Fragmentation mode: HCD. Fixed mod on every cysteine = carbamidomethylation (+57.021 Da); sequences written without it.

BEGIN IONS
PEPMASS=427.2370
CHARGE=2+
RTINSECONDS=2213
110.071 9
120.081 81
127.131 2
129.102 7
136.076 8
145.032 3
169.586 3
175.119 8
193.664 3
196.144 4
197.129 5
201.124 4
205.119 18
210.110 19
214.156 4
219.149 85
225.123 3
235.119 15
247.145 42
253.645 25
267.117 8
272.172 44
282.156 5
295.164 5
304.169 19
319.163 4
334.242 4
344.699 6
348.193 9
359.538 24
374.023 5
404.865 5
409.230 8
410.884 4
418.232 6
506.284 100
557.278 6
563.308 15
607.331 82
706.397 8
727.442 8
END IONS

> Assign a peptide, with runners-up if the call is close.
1. FVTPHPR | 99%

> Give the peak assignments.
175.119 = y(1)+ | 272.172 = y(2)+ | 409.230 = y(3)+ | 506.284 = y(4)+ | 253.645 = y(4)++ | 607.331 = y(5)+ | 304.169 = y(5)++ | 706.397 = y(6)+ | 247.145 = b(2)+ | 348.193 = b(3)+ | 295.164 = y(5)-H2O++ | 344.699 = y(6)-H2O++ | 219.149 = a(2)+ | 418.232 = parent-H2O++ | 201.124 = internal VT | 235.119 = internal PH | 110.071 = H immonium | 120.081 = F immonium

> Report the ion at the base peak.
m/z: 506.284 | Ion: y(4)+ | Description: the last 4 residues (PHPR), charge 1+